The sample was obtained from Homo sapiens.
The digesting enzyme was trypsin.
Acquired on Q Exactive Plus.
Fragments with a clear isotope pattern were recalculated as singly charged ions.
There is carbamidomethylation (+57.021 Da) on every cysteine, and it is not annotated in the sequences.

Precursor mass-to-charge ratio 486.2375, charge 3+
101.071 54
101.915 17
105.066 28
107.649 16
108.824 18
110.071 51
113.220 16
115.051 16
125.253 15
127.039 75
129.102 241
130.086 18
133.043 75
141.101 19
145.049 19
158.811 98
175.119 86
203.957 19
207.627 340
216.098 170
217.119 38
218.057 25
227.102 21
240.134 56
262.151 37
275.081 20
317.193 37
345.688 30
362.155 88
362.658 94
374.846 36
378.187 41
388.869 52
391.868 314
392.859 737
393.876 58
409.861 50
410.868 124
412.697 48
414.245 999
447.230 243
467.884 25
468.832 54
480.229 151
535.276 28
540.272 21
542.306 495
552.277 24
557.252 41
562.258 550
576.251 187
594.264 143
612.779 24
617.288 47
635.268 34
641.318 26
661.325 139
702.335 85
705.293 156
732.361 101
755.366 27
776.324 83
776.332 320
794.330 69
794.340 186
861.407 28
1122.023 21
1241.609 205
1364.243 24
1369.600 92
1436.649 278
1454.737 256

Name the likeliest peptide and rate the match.
SQKPEAGGCGAPAAR (near certain)

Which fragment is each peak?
{"101.071": "Imm-Q", "133.043": "Imm-C(cam)", "175.119": "y1", "207.627": "y4²⁺", "216.098": "b2", "240.134": "int(APA)", "275.081": "int(GGC)", "317.193": "y3", "378.187": "b8²⁺", "414.245": "y4", "480.229": "prec-H2O³⁺", "542.306": "y6", "552.277": "b5-H2O", "641.318": "b6", "702.335": "y7", "755.366": "b8", "1241.609": "y13"}

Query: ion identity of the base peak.
What appears at m/z 414.245 is y4, namely the last 4 residues (PAAR), charge 1+.

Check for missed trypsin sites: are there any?
No missed cleavages.